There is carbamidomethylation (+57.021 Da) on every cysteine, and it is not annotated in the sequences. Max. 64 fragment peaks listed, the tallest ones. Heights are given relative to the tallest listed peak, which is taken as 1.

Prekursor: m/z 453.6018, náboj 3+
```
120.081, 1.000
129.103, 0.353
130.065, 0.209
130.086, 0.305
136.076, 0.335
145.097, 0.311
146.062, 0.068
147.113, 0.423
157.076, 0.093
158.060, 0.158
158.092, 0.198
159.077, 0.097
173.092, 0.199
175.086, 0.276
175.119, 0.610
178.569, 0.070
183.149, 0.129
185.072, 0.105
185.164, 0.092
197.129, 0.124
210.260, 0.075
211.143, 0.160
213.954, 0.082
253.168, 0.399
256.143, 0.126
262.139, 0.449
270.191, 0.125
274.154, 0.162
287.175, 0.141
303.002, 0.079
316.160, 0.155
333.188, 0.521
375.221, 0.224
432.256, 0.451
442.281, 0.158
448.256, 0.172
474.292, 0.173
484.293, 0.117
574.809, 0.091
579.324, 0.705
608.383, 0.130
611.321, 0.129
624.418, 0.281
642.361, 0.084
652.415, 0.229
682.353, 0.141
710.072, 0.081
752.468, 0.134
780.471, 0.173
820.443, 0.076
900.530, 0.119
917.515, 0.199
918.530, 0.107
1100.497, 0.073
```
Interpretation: ATLRPLQFVSAR [almost certain, 99%]
Formula: C61H103N19O16 | Precursor error: +0.4 ppm | Bonds covered: 7 of 11 | From protein: 40S ribosomal protein S7 (CRP15, A0A8H4HU53) | Location: 40-51 | Organism: Aspergillus fumigatus | Measured neutral mass: 1357.784 Da | Order not shown by the fragments: A1-T2, L3-R4, P5-L6, S10-A11
Ions assigned: 120.08 imm(F); 145.10 a2; 158.09 y1-NH3; 159.08 internal SA; 173.09 b2; 175.12 y1; 183.15 internal PL-CO; 211.14 internal PL; 270.19 internal LR; 316.16 y3-NH3; 333.19 y3; 432.26 y4; 442.28 b4; 579.32 y5; 624.42 a6; 652.42 b6; 780.47 b7; 917.52 y8

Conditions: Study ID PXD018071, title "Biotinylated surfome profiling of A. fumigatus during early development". Taxonomy: Aspergillus fumigatus CEA10. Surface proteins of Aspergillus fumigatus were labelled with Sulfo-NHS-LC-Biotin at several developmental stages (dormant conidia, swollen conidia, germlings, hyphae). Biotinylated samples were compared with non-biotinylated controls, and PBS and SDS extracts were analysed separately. Experimental condition: strain: CEA10; extract: SDS buffer extract. enzyme=trypsin. These spectra were measured on Q Exactive HF.